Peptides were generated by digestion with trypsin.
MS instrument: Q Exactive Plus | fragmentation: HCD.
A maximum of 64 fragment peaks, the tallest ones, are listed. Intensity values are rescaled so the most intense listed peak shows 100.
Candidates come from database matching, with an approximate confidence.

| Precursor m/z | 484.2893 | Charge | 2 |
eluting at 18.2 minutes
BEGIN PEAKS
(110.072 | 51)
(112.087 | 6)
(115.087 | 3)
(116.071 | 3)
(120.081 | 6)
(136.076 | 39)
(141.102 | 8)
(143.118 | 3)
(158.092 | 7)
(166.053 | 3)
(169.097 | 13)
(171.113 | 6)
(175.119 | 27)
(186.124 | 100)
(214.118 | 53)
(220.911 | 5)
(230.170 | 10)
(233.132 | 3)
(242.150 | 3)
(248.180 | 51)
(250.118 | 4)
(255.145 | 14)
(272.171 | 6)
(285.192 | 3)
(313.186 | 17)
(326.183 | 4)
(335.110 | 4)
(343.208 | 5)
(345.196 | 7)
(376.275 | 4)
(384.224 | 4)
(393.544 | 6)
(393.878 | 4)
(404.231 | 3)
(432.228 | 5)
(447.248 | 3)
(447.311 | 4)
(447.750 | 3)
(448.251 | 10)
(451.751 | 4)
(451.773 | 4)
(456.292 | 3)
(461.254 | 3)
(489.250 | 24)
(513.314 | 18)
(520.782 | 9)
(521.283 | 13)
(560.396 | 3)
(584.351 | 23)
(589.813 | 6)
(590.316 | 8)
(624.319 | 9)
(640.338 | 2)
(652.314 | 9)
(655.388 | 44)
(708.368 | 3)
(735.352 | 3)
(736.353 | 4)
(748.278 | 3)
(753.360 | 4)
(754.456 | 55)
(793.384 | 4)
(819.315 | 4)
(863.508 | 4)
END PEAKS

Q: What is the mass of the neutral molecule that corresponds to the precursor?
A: The value is 966.564 Da, the product of (m/z − 1.00728) and 2.

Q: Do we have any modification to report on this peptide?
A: No modification to report.

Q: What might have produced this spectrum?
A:
#1 NVVAAGLAPR (confidence 99%)

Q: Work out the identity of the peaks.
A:
imm(R-17) 112.087
internal-AP-28 141.102
internal-VA-28 143.118
y1-17 158.092
internal-AP 169.097
internal-VA 171.113
y1 175.119
a2 186.124
b2 214.118
internal-VAA 242.150
y2-17 255.145
y2 272.171
a3 285.192
b3 313.186
y3-17 326.183
y3 343.208
b4 384.224
y4 456.292
y5 513.314
y6 584.351
y7 655.388
y8 754.456